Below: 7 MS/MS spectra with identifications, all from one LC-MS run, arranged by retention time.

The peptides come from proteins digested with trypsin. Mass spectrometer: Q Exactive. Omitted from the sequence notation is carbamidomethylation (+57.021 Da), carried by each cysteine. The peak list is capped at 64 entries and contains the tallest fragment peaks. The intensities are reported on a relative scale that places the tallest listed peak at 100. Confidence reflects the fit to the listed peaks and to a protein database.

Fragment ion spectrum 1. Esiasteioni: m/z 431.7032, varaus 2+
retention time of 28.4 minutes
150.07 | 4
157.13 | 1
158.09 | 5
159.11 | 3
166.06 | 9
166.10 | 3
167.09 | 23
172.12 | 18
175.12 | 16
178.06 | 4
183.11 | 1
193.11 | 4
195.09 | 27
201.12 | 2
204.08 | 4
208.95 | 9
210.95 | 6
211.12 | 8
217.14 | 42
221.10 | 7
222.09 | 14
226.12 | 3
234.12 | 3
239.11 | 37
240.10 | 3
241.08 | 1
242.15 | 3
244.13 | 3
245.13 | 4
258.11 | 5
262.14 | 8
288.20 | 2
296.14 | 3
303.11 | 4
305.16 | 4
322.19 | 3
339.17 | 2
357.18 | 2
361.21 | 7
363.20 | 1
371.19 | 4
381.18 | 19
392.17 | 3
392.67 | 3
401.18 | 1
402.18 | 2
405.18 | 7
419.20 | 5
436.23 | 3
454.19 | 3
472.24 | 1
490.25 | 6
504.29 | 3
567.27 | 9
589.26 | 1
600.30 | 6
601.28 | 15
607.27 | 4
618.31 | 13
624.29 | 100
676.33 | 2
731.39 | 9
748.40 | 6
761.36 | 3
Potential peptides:
#1 THGMNFR | 99%
PTMs: none; Bonds covered: 6 of 6; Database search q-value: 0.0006; Neutral mass: 861.392 Da; Residues the ladder does not order: none
Interpreted peaks:
150.07 | 4 ?
157.13 | 1 ?
158.09 | 5 y1-NH3+
159.11 | 3 ?
166.06 | 9 ?
166.10 | 3 ?
167.09 | 23 HG-CO internal
172.12 | 18 ?
175.12 | 16 y1+
178.06 | 4 ?
183.11 | 1 ?
193.11 | 4 ?
195.09 | 27 HG internal
201.12 | 2 ?
204.08 | 4 ?
208.95 | 9 ?
210.95 | 6 ?
211.12 | 8 a2+
217.14 | 42 ?
221.10 | 7 b2-H2O+
222.09 | 14 ?
226.12 | 3 ?
234.12 | 3 ?
239.11 | 37 b2+
240.10 | 3 ?
241.08 | 1 ?
242.15 | 3 ?
244.13 | 3 ?
245.13 | 4 ?
258.11 | 5 ?
262.14 | 8 ?
288.20 | 2 ?
296.14 | 3 b3+
303.11 | 4 GMN internal
305.16 | 4 y2-NH3+
322.19 | 3 y2+
339.17 | 2 ?
357.18 | 2 ?
361.21 | 7 ?
363.20 | 1 ?
371.19 | 4 ?
381.18 | 19 y6++
392.17 | 3 ?
392.67 | 3 ?
401.18 | 1 ?
402.18 | 2 ?
405.18 | 7 ?
419.20 | 5 y3-NH3+
436.23 | 3 y3+
454.19 | 3 ?
472.24 | 1 ?
490.25 | 6 ?
504.29 | 3 ?
567.27 | 9 y4+
589.26 | 1 ?
600.30 | 6 ?
601.28 | 15 ?
607.27 | 4 y5-NH3+
618.31 | 13 ?
624.29 | 100 y5+
676.33 | 2 ?
731.39 | 9 ?
748.40 | 6 ?
761.36 | 3 y6+

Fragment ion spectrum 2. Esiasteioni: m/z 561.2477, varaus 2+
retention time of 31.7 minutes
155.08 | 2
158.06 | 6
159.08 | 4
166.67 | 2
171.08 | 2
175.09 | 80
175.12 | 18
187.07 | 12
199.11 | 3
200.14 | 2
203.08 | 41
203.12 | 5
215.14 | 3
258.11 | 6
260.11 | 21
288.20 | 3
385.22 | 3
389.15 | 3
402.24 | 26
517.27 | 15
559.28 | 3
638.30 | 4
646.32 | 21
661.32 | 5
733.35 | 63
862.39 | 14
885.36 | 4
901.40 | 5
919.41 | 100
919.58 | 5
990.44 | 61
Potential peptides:
#1 MAGESEDNLR | 99%
PTMs: none; Bonds covered: 9 of 9; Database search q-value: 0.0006; Neutral mass: 1120.481 Da; Residues the ladder does not order: none
Interpreted peaks:
155.08 | 2 ?
158.06 | 6 ?
159.08 | 4 GE-CO internal
166.67 | 2 ?
171.08 | 2 ?
175.09 | 80 a2+
175.12 | 18 y1+
187.07 | 12 GE internal
199.11 | 3 ?
200.14 | 2 ?
203.08 | 41 b2+
203.12 | 5 ?
215.14 | 3 ?
258.11 | 6 AGE internal
260.11 | 21 b3+
288.20 | 3 y2+
385.22 | 3 y3-NH3+
389.15 | 3 b4+
402.24 | 26 y3+
517.27 | 15 y4+
559.28 | 3 ?
638.30 | 4 ?
646.32 | 21 y5+
661.32 | 5 ?
733.35 | 63 y6+
862.39 | 14 y7+
885.36 | 4 ?
901.40 | 5 y8-H2O+
919.41 | 100 y8+
919.58 | 5 ?
990.44 | 61 y9+

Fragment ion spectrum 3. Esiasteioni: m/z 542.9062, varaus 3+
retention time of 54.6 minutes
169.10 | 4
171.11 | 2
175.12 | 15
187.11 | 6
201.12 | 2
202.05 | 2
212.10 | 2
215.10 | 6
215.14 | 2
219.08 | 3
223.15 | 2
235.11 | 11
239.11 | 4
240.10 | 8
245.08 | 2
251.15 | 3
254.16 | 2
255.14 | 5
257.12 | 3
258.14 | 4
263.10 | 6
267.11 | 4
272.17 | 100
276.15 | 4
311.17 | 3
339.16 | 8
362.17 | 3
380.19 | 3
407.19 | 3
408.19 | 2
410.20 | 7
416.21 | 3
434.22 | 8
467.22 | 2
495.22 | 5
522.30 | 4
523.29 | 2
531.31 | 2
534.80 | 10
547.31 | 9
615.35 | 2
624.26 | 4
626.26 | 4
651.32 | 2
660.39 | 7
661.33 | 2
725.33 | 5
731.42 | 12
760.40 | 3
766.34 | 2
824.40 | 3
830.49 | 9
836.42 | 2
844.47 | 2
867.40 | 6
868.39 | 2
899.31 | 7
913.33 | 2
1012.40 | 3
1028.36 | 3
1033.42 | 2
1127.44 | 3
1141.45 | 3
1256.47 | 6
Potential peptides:
#1 VDEIHEECDLDPR | 99%
PTMs: only the fixed ones; Bonds covered: 7 of 12; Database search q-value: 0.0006; Neutral mass: 1625.697 Da; Residues the ladder does not order: V1-D2, E3-H5, E7-C8, L10-D11
Interpreted peaks:
169.10 | 4 ?
171.11 | 2 ?
175.12 | 15 y1+
187.11 | 6 a2+
201.12 | 2 ?
202.05 | 2 ?
212.10 | 2 ?
215.10 | 6 b2+
215.14 | 2 ?
219.08 | 3 ?
223.15 | 2 ?
235.11 | 11 ?
239.11 | 4 ?
240.10 | 8 ?
245.08 | 2 ?
251.15 | 3 ?
254.16 | 2 y2-H2O+
255.14 | 5 y2-NH3+
257.12 | 3 ?
258.14 | 4 ?
263.10 | 6 ?
267.11 | 4 ?
272.17 | 100 y2+
276.15 | 4 ?
311.17 | 3 ?
339.16 | 8 ?
362.17 | 3 b6++
380.19 | 3 EIH internal
407.19 | 3 ?
408.19 | 2 ?
410.20 | 7 ?
416.21 | 3 ?
434.22 | 8 ?
467.22 | 2 ?
495.22 | 5 DEIH internal
522.30 | 4 ?
523.29 | 2 ?
531.31 | 2 ?
534.80 | 10 ?
547.31 | 9 ?
615.35 | 2 ?
624.26 | 4 ?
626.26 | 4 ?
651.32 | 2 ?
660.39 | 7 ?
661.33 | 2 ?
725.33 | 5 ?
731.42 | 12 ?
760.40 | 3 ?
766.34 | 2 ?
824.40 | 3 ?
830.49 | 9 ?
836.42 | 2 ?
844.47 | 2 ?
867.40 | 6 ?
868.39 | 2 ?
899.31 | 7 ?
913.33 | 2 ?
1012.40 | 3 b8+
1028.36 | 3 ?
1033.42 | 2 y8+
1127.44 | 3 b9+
1141.45 | 3 ?
1256.47 | 6 ?

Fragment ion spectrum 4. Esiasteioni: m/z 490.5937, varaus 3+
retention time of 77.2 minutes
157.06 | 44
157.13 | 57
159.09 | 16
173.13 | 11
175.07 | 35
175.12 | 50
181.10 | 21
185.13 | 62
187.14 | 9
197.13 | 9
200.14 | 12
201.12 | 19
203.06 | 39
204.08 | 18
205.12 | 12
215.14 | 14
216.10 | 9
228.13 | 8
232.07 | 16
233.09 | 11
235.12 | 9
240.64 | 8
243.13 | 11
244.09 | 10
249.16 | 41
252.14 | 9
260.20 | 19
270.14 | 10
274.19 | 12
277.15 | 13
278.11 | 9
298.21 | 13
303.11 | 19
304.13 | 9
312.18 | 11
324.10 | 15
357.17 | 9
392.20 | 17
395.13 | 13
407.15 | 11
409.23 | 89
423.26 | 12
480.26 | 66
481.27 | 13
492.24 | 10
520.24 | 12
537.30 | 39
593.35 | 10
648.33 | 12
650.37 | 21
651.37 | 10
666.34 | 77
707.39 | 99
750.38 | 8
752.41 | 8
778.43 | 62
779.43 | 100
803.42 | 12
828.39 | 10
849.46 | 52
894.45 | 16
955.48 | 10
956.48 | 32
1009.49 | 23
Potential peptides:
#1 LALYCAAGGIAPHR | 99%
PTMs: only the fixed ones; Bonds covered: 12 of 13; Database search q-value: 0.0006; Neutral mass: 1468.759 Da; Residues the ladder does not order: L1-A2
Interpreted peaks:
157.06 | 44 ?
157.13 | 57 a2+
159.09 | 16 ?
173.13 | 11 ?
175.07 | 35 ?
175.12 | 50 y1+
181.10 | 21 ?
185.13 | 62 b2+
187.14 | 9 ?
197.13 | 9 ?
200.14 | 12 ?
201.12 | 19 ?
203.06 | 39 ?
204.08 | 18 CA-CO internal
205.12 | 12 y3++
215.14 | 14 ?
216.10 | 9 ?
228.13 | 8 GGI internal
232.07 | 16 CA internal
233.09 | 11 ?
235.12 | 9 PH internal
240.64 | 8 y4++
243.13 | 11 ?
244.09 | 10 ?
249.16 | 41 LY-CO internal
252.14 | 9 ?
260.20 | 19 ?
270.14 | 10 ?
274.19 | 12 ?
277.15 | 13 LY internal
278.11 | 9 ?
298.21 | 13 b3+
303.11 | 19 CAA internal
304.13 | 9 ?
312.18 | 11 y2+
324.10 | 15 YC internal
357.17 | 9 ?
392.20 | 17 y3-NH3+
395.13 | 13 YCA internal
407.15 | 11 ?
409.23 | 89 y3+
423.26 | 12 ?
480.26 | 66 y4+
481.27 | 13 ?
492.24 | 10 ?
520.24 | 12 ?
537.30 | 39 ?
593.35 | 10 y5+
648.33 | 12 b13++
650.37 | 21 y6+
651.37 | 10 ?
666.34 | 77 ?
707.39 | 99 y7+
750.38 | 8 ?
752.41 | 8 ?
778.43 | 62 y8+
779.43 | 100 ?
803.42 | 12 ?
828.39 | 10 ?
849.46 | 52 y9+
894.45 | 16 ?
955.48 | 10 ?
956.48 | 32 ?
1009.49 | 23 y10+

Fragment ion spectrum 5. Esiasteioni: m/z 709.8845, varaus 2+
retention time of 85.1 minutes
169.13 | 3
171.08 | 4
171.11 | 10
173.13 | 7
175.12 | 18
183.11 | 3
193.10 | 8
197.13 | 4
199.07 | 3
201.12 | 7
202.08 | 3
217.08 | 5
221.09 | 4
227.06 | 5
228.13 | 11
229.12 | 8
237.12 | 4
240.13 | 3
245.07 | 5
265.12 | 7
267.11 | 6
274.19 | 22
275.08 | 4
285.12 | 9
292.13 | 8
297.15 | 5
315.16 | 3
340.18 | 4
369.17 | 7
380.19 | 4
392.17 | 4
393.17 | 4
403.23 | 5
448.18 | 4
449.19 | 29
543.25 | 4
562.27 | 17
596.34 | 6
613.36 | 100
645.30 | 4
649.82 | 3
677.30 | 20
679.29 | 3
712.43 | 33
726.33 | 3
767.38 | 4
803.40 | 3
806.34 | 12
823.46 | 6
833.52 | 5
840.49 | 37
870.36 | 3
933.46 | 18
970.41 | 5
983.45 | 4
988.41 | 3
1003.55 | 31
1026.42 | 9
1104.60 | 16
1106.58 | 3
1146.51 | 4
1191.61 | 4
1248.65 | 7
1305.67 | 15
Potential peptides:
#1 IGGSTYQVPLEVR | 99%
PTMs: none; Bonds covered: 11 of 12; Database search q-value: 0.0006; Neutral mass: 1417.754 Da; Residues the ladder does not order: P9-L10
Interpreted peaks:
169.13 | 3 VP-CO internal
171.08 | 4 ?
171.11 | 10 b2+
173.13 | 7 ?
175.12 | 18 y1+
183.11 | 3 ?
193.10 | 8 ?
197.13 | 4 VP internal
199.07 | 3 ?
201.12 | 7 EV-CO internal
202.08 | 3 GGS internal
217.08 | 5 ?
221.09 | 4 ?
227.06 | 5 ?
228.13 | 11 b3+
229.12 | 8 EV internal
237.12 | 4 TY-CO internal
240.13 | 3 ?
245.07 | 5 ?
265.12 | 7 TY internal
267.11 | 6 ?
274.19 | 22 y2+
275.08 | 4 ?
285.12 | 9 ?
292.13 | 8 YQ internal
297.15 | 5 b4-H2O+
315.16 | 3 b4+
340.18 | 4 PLE internal
369.17 | 7 ?
380.19 | 4 ?
392.17 | 4 ?
393.17 | 4 TYQ internal
403.23 | 5 y3+
448.18 | 4 ?
449.19 | 29 ?
543.25 | 4 ?
562.27 | 17 ?
596.34 | 6 y5-NH3+
613.36 | 100 y5+
645.30 | 4 ?
649.82 | 3 ?
677.30 | 20 ?
679.29 | 3 ?
712.43 | 33 y6+
726.33 | 3 ?
767.38 | 4 ?
803.40 | 3 ?
806.34 | 12 ?
823.46 | 6 y7-NH3+
833.52 | 5 ?
840.49 | 37 y7+
870.36 | 3 ?
933.46 | 18 ?
970.41 | 5 ?
983.45 | 4 ?
988.41 | 3 ?
1003.55 | 31 y8+
1026.42 | 9 ?
1104.60 | 16 y9+
1106.58 | 3 ?
1146.51 | 4 ?
1191.61 | 4 ?
1248.65 | 7 y11+
1305.67 | 15 y12+

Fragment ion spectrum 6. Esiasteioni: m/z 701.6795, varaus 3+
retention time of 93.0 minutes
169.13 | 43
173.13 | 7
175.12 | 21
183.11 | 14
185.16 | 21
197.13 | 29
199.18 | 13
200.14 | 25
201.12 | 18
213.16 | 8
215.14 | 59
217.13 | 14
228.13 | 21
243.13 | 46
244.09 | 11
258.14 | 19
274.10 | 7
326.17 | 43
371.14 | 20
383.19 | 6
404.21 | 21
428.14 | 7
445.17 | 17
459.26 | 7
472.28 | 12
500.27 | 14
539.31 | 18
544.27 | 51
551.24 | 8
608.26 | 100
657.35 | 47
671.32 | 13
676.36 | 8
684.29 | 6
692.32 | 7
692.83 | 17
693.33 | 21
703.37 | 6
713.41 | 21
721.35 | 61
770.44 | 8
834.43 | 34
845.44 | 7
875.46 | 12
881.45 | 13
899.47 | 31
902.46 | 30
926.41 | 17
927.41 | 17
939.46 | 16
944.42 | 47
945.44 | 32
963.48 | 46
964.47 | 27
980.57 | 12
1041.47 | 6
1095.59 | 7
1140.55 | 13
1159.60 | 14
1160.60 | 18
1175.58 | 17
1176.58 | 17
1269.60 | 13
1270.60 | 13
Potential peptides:
#1 IETGVGNTGDPVEIIGM[Oxidation]GAEK | 99%
PTMs: oxidation on M17; Bonds covered: 11 of 20; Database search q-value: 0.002; Neutral mass: 2102.017 Da; Residues the ladder does not order: I1-E2, T3-V5, G6-N7, T8-D10, G18-K21
Interpreted peaks:
169.13 | 43 PV-CO internal
173.13 | 7 ?
175.12 | 21 ?
183.11 | 14 ?
185.16 | 21 ?
197.13 | 29 PV internal
199.18 | 13 ?
200.14 | 25 ?
201.12 | 18 ?
213.16 | 8 ?
215.14 | 59 a2+
217.13 | 14 ?
228.13 | 21 ?
243.13 | 46 b2+
244.09 | 11 ?
258.14 | 19 y2-H2O+
274.10 | 7 TGD internal
326.17 | 43 b3-H2O+
371.14 | 20 ?
383.19 | 6 b4-H2O+
404.21 | 21 y4+
428.14 | 7 ?
445.17 | 17 ?
459.26 | 7 ?
472.28 | 12 a5+
500.27 | 14 b5+
539.31 | 18 ?
544.27 | 51 y6-CH4SO+
551.24 | 8 y5+
608.26 | 100 y6+
657.35 | 47 y7-CH4SO+
671.32 | 13 b7+
676.36 | 8 ?
684.29 | 6 ?
692.32 | 7 ?
692.83 | 17 ?
693.33 | 21 ?
703.37 | 6 ?
713.41 | 21 ?
721.35 | 61 y7+
770.44 | 8 y8-CH4SO+
834.43 | 34 y8+
845.44 | 7 ?
875.46 | 12 ?
881.45 | 13 ?
899.47 | 31 y9-CH4SO+
902.46 | 30 ?
926.41 | 17 b10-H2O+
927.41 | 17 b10-NH3+
939.46 | 16 ?
944.42 | 47 b10+
945.44 | 32 ?
963.48 | 46 y9+
964.47 | 27 ?
980.57 | 12 ?
1041.47 | 6 b11+
1095.59 | 7 y11-CH4SO+
1140.55 | 13 b12+
1159.60 | 14 y11+
1160.60 | 18 y11+ iso1
1175.58 | 17 ?
1176.58 | 17 ?
1269.60 | 13 b13+
1270.60 | 13 b13+ iso1

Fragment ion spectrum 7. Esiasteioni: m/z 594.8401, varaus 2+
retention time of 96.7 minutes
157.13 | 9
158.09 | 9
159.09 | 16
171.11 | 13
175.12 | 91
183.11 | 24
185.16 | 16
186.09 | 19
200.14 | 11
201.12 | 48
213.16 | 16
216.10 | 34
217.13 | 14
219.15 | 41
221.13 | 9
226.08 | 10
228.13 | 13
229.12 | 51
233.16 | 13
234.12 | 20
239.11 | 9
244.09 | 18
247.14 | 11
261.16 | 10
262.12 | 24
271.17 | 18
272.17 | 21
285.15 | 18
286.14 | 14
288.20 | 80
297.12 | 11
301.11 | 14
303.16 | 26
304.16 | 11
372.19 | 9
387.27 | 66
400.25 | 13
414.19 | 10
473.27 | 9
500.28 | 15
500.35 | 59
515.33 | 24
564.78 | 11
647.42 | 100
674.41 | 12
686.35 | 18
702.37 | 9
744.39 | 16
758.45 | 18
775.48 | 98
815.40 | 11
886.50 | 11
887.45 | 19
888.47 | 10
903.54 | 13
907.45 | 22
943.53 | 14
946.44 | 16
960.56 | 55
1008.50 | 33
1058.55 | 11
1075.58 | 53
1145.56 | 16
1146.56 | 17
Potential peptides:
#1 LDGQQFIVIR | 99%
PTMs: none; Bonds covered: 9 of 9; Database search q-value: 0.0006; Neutral mass: 1187.666 Da; Residues the ladder does not order: none
Interpreted peaks:
157.13 | 9 ?
158.09 | 9 y1-NH3+
159.09 | 16 ?
171.11 | 13 ?
175.12 | 91 y1+
183.11 | 24 ?
185.16 | 16 IV-CO internal
186.09 | 19 GQ internal
200.14 | 11 ?
201.12 | 48 a2+
213.16 | 16 IV internal
216.10 | 34 ?
217.13 | 14 ?
219.15 | 41 ?
221.13 | 9 ?
226.08 | 10 ?
228.13 | 13 ?
229.12 | 51 b2+
233.16 | 13 FI-CO internal
234.12 | 20 ?
239.11 | 9 ?
244.09 | 18 ?
247.14 | 11 ?
261.16 | 10 FI internal
262.12 | 24 ?
271.17 | 18 y2-NH3+
272.17 | 21 ?
285.15 | 18 ?
286.14 | 14 b3+
288.20 | 80 y2+
297.12 | 11 ?
301.11 | 14 DGQ internal
303.16 | 26 ?
304.16 | 11 ?
372.19 | 9 ?
387.27 | 66 y3+
400.25 | 13 ?
414.19 | 10 b4+
473.27 | 9 ?
500.28 | 15 ?
500.35 | 59 y4+
515.33 | 24 ?
564.78 | 11 ?
647.42 | 100 y5+
674.41 | 12 ?
686.35 | 18 ?
702.37 | 9 ?
744.39 | 16 ?
758.45 | 18 y6-NH3+
775.48 | 98 y6+
815.40 | 11 ?
886.50 | 11 y7-NH3+
887.45 | 19 ?
888.47 | 10 ?
903.54 | 13 y7+
907.45 | 22 ?
943.53 | 14 y8-NH3+
946.44 | 16 ?
960.56 | 55 y8+
1008.50 | 33 ?
1058.55 | 11 y9-NH3+
1075.58 | 53 y9+
1145.56 | 16 ?
1146.56 | 17 ?